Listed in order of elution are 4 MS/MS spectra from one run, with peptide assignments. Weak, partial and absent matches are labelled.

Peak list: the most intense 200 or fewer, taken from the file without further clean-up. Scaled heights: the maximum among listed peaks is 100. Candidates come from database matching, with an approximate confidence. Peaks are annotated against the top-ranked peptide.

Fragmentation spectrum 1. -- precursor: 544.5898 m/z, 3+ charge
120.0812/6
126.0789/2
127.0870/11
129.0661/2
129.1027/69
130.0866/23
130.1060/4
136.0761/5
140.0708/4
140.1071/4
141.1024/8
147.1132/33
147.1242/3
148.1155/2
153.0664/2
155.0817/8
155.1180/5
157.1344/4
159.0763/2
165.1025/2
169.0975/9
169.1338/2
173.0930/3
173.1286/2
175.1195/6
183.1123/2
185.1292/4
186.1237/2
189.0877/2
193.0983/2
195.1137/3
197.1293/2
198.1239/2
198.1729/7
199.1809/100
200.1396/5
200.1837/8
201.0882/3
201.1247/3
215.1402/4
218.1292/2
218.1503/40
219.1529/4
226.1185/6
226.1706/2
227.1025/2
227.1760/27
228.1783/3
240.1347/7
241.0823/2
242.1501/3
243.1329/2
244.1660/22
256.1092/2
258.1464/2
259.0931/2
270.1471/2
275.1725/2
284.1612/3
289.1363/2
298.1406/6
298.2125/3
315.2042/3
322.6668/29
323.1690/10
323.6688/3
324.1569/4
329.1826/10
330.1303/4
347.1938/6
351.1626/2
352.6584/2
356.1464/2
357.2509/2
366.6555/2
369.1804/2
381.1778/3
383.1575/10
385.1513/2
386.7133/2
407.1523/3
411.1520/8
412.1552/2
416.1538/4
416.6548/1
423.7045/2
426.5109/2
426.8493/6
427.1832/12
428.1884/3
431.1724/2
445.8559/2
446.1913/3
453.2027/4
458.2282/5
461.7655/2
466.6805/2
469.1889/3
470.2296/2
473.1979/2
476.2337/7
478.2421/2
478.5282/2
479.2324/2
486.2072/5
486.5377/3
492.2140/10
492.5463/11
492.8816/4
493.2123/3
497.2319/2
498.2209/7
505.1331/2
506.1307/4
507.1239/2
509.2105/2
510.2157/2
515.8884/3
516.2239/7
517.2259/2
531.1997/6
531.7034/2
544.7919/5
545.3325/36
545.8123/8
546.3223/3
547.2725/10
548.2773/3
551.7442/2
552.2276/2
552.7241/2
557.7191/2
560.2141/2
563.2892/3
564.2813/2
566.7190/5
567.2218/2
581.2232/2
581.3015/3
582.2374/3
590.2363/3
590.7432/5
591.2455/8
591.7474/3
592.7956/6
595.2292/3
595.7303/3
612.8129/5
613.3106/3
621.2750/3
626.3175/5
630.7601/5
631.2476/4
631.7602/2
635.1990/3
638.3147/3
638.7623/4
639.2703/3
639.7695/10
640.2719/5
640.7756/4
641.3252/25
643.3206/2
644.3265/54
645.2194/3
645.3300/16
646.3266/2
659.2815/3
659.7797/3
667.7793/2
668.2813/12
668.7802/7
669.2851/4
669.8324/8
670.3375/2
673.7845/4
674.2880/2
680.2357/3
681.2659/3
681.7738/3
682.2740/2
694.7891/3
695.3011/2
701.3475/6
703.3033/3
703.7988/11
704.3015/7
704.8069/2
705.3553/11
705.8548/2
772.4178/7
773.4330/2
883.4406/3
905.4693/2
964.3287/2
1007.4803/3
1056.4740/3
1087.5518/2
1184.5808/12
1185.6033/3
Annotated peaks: 147.1132 (y1 +K); 218.1503 (y2 +A); 347.1938 (y3 +E); 476.2337 (y4 +E); 547.2725 (y5 +A); 644.3265 (y6 +P); 322.6668 (y6 2+); 772.4178 (y7 +K); 386.7133 (y7 2+); 590.7432 (y10 2+ +PE(fe)E); 667.7793 (y12 2+ +GP); 703.3033 (y13 2+ +A); 227.1760 (b2 +LI); 298.2125 (b3 +A); 129.1027 (y1-H2O); 130.0866 (y1-NH3); 200.1396 (y2-H2O); 201.1247 (y2-NH3); 329.1826 (y3-H2O); 458.2282 (y4-H2O); 626.3175 (y6-H2O); 630.7601 (y11-NH3 2+); 694.7891 (y13-NH3 2+); 486.2072 (b9-NH3 2+); 199.1809 (a2); 127.0870 (internal-GP-CO); 129.0661 (internal-AG); 141.1024 (internal-PA-CO); 155.0817 (internal-GP); 157.1344 (internal-IA-CO); 169.0975 (internal-PA); 173.0930 (internal-AE-CO); 185.1292 (internal-IA); 195.1137 (internal-PP); 201.0882 (internal-AE); 226.1185 (internal-AGP); 240.1347 (internal-EK-H2O); 241.0823 (internal-EE-H2O); 242.1501 (internal-IAG); 258.1464 (internal-EK); 259.0931 (internal-EE); 298.1406 (internal-PAE); 330.1303 (internal-AEE); 427.1832 (internal-PAEE); 498.2209 (internal-PAEEA); 130.1060 (y1-H2O isotope); 148.1155 (y1 isotope); 200.1837 (a2 isotope); 219.1529 (y2 isotope); 228.1783 (b2 isotope); 323.1690 (y6 2+ isotope); 323.6688 (y6 2+ 2nd isotope); 428.1884 (internal-PAEE isotope); 548.2773 (y5 isotope); 645.3300 (y6 isotope)
Peptide: LIAGPPEEKPAEEAK with an iron(III) ion in place of three protons (+52.911 Da); the site is not settled
Posterior probability: 90%

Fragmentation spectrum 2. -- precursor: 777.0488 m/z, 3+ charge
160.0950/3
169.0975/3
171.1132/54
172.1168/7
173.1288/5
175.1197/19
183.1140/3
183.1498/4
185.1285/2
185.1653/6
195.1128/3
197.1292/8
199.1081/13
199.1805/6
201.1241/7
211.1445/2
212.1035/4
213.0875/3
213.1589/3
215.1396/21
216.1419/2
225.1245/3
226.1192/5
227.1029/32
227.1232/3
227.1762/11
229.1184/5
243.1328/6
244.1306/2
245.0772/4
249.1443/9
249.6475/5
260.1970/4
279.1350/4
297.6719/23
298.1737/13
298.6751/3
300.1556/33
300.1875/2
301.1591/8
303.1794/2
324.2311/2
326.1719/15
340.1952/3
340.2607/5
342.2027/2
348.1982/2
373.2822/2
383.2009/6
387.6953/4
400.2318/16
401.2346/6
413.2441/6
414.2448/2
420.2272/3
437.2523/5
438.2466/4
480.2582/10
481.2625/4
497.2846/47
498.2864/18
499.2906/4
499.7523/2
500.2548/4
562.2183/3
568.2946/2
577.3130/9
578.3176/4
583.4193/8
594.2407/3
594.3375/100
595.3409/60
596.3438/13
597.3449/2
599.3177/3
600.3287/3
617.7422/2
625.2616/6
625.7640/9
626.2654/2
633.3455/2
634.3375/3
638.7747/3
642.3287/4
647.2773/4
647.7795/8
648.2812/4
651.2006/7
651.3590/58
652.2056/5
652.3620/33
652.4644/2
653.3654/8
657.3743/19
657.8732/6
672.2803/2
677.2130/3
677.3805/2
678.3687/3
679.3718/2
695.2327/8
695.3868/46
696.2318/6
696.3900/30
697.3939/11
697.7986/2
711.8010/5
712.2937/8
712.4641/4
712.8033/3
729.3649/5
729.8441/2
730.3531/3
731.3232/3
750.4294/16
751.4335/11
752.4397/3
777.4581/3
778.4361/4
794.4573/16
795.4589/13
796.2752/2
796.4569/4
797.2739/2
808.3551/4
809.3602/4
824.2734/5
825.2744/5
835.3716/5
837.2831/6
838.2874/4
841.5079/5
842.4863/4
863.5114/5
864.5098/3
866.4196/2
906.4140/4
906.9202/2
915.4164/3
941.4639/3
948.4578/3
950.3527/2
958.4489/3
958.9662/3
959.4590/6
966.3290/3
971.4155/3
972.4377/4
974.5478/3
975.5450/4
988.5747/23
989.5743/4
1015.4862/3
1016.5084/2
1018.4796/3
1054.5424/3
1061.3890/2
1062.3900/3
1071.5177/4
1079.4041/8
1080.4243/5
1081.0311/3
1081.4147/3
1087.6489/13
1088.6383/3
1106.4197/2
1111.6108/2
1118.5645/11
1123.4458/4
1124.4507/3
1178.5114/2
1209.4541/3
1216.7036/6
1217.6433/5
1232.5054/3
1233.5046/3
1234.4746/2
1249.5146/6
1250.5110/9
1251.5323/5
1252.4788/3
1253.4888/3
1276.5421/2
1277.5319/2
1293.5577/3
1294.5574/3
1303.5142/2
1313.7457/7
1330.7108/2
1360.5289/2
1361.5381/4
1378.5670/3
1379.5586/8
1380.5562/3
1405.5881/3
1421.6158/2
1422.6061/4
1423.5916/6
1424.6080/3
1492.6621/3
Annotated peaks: 175.1197 (y1 +R); 303.1794 (y2 +Q); 400.2318 (y3 +P); 497.2846 (y4 +P); 249.1443 (y4 2+); 594.3375 (y5 +P); 297.6719 (y5 2+); 695.3868 (y6 +T); 348.1982 (y6 2+); 794.4573 (y7 +V); 1015.4862 (y16 2+); 171.1132 (b2 +AV); 300.1556 (b3 +E); 413.2441 (b4 +L); 599.3177 (b5 +W); 383.2009 (y3-NH3); 480.2582 (y4-NH3); 577.3130 (y5-NH3); 677.3805 (y6-H2O); 173.1288 (internal-VT-CO); 183.1140 (internal-VT-H2O); 185.1653 (internal-LV-CO); 195.1128 (internal-PP); 199.1081 (internal-TP); 201.1241 (internal-VT); 213.1589 (internal-LV); 215.1396 (internal-EL-CO); 225.1245 (internal-EL-H2O); 226.1192 (internal-PQ); 229.1184 (internal-VE); 243.1328 (internal-EL); 342.2027 (internal-VEL); 420.2272 (internal-PPPQ); 172.1168 (b2 isotope); 216.1419 (internal-EL-CO isotope); 249.6475 (y4 2+ isotope); 298.1737 (y5 2+ isotope); 298.6751 (y5 2+ 2nd isotope); 301.1591 (b3 isotope); 401.2346 (y3 isotope); 414.2448 (b4 isotope); 481.2625 (y4-NH3 isotope); 498.2864 (y4 isotope); 499.2906 (y4 2nd isotope); 578.3176 (y5-NH3 isotope); 595.3409 (y5 isotope); 596.3438 (y5 2nd isotope); 597.3449 (y5 3rd isotope); 696.3900 (y6 isotope); 697.3939 (y6 2nd isotope); 795.4589 (y7 isotope); 796.4569 (y7 2nd isotope)
Peptide: AVELWTQYYDELVTPPPQR and an aluminium ion in place of three protons (+23.958 Da), position not fixed by the fragments
Posterior probability: 90%

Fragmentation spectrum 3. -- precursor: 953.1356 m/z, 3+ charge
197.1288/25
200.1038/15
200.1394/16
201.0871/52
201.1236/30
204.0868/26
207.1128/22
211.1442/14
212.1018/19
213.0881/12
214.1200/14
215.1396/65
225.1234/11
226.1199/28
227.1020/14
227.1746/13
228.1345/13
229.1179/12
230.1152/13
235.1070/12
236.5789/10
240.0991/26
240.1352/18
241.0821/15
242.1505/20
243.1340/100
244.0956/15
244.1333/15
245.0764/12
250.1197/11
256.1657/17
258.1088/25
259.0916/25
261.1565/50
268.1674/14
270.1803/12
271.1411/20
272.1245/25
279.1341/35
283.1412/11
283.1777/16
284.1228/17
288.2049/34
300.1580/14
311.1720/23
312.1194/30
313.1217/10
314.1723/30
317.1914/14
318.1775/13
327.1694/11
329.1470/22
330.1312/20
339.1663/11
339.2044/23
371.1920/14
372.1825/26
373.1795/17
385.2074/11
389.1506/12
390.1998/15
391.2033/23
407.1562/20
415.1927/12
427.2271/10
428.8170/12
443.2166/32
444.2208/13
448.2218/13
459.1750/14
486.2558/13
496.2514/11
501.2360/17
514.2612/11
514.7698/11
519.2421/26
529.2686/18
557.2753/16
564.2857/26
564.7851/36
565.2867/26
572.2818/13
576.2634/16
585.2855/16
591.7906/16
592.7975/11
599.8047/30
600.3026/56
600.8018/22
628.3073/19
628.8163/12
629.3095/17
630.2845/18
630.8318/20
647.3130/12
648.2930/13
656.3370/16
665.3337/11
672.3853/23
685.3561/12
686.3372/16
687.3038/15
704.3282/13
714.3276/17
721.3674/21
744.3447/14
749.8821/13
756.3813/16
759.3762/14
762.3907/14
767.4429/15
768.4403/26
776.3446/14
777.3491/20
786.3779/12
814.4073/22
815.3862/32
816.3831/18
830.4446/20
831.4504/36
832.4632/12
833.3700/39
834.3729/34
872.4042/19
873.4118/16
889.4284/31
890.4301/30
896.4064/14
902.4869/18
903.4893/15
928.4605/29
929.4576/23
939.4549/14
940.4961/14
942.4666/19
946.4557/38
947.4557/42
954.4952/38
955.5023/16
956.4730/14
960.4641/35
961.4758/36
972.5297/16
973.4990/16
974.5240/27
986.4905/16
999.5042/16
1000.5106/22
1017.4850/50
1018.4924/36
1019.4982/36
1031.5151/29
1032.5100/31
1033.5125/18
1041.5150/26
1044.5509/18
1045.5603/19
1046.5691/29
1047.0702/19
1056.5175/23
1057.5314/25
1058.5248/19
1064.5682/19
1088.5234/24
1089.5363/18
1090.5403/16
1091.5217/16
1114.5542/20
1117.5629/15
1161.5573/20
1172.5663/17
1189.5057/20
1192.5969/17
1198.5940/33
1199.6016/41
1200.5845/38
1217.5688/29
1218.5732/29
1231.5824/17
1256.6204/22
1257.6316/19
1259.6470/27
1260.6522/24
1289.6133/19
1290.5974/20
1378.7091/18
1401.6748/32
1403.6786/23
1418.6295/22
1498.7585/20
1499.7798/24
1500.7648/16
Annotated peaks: 261.1565 (y2 +NK); 390.1998 (y3 +E); 519.2421 (y4 +E); 647.3130 (y5 +Q); 833.3700 (y6 +E(cam)); 946.4557 (y7 +L); 1017.4850 (y8 +A); 1088.5234 (y9 +A); 1217.5688 (y10 +E); 243.1340 (b2 +LE); 314.1723 (b3 +A); 443.2166 (b4 +E); 686.3372 (b6 +KD); 815.3862 (b7 +E); 928.4605 (b8 +L); 1056.5175 (b9 +Q); 564.2857 (b10 2+ +A); 1198.5940 (b11 +A); 599.8047 (b11 2+); 656.3370 (b12 2+ +L); 956.4730 (b18 2+); 244.1333 (y2-NH3); 372.1825 (y3-H2O); 373.1795 (y3-NH3); 501.2360 (y4-H2O); 630.2845 (y5-NH3); 225.1234 (b2-H2O); 1161.5573 (b21-NH3 2+); 1290.5974 (b23-NH3 2+); 215.1396 (a2); 947.4557 (precursor-NH3 3+); 256.1657 (internal-AAL); 271.1411 (internal-QAA); 272.1245 (internal-AEA); 312.1194 (internal-EAE-H2O); 330.1312 (internal-EAE); 371.1920 (internal-ELQ); 385.2074 (internal-AALE); 459.1750 (internal-EEAE); 486.2558 (internal-KDEL); 313.1217 (internal-EAE-H2O isotope); 444.2208 (b4 isotope); 564.7851 (b10 2+ isotope); 565.2867 (b10 2+ 2nd isotope); 816.3831 (b7 isotope); 834.3729 (y6 isotope); 929.4576 (b8 isotope); 1018.4924 (y8 isotope); 1019.4982 (y8 2nd isotope); 1089.5363 (y9 isotope); 1090.5403 (y9 2nd isotope); 1199.6016 (b11 isotope); 1218.5732 (y10 isotope)
Peptide: LEAEKDELQAALEEAEAALE(cam)QEENK
Posterior probability: 70%

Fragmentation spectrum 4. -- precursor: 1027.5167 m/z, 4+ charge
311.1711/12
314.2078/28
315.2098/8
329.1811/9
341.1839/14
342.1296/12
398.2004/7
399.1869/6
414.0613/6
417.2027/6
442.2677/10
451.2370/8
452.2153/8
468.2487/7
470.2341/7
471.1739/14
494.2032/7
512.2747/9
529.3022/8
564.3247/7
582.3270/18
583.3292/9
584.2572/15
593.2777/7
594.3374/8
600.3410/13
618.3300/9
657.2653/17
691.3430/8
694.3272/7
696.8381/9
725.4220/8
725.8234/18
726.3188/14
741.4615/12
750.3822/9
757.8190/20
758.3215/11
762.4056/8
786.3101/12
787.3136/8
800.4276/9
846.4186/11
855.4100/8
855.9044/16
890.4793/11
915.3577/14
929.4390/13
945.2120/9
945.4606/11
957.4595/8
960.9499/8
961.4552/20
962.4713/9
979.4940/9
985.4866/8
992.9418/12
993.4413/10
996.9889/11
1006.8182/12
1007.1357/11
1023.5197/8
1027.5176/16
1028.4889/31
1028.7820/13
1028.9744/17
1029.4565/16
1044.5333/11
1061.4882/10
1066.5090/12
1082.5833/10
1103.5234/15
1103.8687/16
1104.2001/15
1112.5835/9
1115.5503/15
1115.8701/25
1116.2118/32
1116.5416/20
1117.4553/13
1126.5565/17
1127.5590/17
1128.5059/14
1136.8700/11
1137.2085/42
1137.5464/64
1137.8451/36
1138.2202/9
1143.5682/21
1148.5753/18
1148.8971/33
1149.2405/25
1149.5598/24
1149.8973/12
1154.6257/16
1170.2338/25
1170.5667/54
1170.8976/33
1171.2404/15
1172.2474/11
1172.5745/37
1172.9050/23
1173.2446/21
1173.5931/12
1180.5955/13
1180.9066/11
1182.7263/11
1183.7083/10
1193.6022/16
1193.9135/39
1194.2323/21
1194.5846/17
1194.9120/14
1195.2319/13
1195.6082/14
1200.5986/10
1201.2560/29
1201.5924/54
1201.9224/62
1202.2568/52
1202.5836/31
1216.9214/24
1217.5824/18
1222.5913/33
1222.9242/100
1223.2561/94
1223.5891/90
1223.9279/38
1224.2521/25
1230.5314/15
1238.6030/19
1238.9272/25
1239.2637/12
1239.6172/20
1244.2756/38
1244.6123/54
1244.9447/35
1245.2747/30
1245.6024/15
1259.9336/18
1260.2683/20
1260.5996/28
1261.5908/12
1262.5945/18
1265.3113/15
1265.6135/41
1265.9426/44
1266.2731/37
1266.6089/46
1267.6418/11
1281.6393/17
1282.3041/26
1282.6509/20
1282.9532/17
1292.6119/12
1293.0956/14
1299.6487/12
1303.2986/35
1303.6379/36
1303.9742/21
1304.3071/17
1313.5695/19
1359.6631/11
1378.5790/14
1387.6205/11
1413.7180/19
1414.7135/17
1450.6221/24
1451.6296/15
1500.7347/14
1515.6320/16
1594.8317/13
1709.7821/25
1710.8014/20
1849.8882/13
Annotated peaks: 494.2032 (y4); 657.2653 (y5 +Y); 786.3101 (y6 +E); 915.3577 (y7 +E); 1117.4553 (y9 +TT); 1230.5314 (y10 +L); 757.8190 (y12 2+ +HM(ox)); 992.9418 (y17 2+); 1292.6119 (y23 2+); 1136.8700 (y30 3+); 1222.5913 (y33 3+ +SAV); 314.2078 (b3 +SII); 442.2677 (b4 +Q); 529.3022 (b5 +S); 600.3410 (b6 +A); 1182.7263 (b11); 1313.5695 (y11-CH4SO); 725.8234 (y12-CH4SO 2+); 960.9499 (y17-CH4SO 2+); 1260.5996 (y23-CH4SO 2+); 512.2747 (b5-NH3); 582.3270 (b6-H2O); 315.2098 (b3 isotope); 583.3292 (b6-H2O isotope); 726.3188 (y12-CH4SO 2+ isotope); 758.3215 (y12 2+ isotope); 787.3136 (y6 isotope); 993.4413 (y17 2+ isotope); 1137.2085 (y30 3+ isotope); 1137.5464 (y30 3+ 2nd isotope); 1222.9242 (y33 3+ isotope); 1223.2561 (y33 3+ 2nd isotope); 1223.5891 (y33 3+ 3rd isotope)
Peptide: SIIQSAVTLLRPEDSELAQAAQSAIHM(ox)LTTEEYGM(ox)DR
Posterior probability: 35%

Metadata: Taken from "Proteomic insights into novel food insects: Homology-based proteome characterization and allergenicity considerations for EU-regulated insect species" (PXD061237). Conditions of this sample: material: dried whole insect powder. Protease used: trypsin. The instrument was Q Exactive HF.